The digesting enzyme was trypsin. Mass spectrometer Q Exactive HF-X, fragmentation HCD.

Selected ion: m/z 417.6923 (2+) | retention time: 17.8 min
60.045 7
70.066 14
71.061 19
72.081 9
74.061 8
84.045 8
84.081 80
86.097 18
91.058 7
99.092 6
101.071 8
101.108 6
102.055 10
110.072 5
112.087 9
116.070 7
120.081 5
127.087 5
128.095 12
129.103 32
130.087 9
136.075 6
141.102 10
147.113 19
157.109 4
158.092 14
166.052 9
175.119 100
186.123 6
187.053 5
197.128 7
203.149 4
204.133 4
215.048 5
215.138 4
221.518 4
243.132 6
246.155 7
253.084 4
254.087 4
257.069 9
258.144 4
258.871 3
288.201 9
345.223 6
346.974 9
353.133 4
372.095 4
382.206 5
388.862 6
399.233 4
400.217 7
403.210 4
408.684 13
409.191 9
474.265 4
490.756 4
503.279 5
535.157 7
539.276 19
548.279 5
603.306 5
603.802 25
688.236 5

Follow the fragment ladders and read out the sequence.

In neutral form, the 2+ precursor at m/z 417.6923 has a mass of 833.370 Da.

For the y series, read from the C-terminus and start from water plus a proton (19.018):
y1 175.119: +156.101 = R
y2 246.155: +71.036 = A
y3 345.223: +99.068 = V
y4 474.265: +129.042 = E
y5 603.306: +129.041 = E
Step from the final y ion to the whole peptide (MH+): 231.07 = a mass that would fit C + Q

From these steps alone: <231.07>EEVAR.

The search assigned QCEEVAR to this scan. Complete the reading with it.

Gap 231.07 -> QC (231.068)
Total: 833.370 Da calculated, 833.370 Da from the precursor.

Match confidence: confident, 98%
Ion assignments: 72.081 = imm V, 84.045 = imm E-H2O, 101.071 = a1, 102.055 = imm E, 112.087 = imm R-NH3, 157.109 = y1-H2O, 158.092 = y1-NH3, 175.119 = y1, 215.048 = b2-NH3, 246.155 = y2, 345.223 = y3, 408.684 = prec-H2O^2+, 474.265 = y4, 603.306 = y5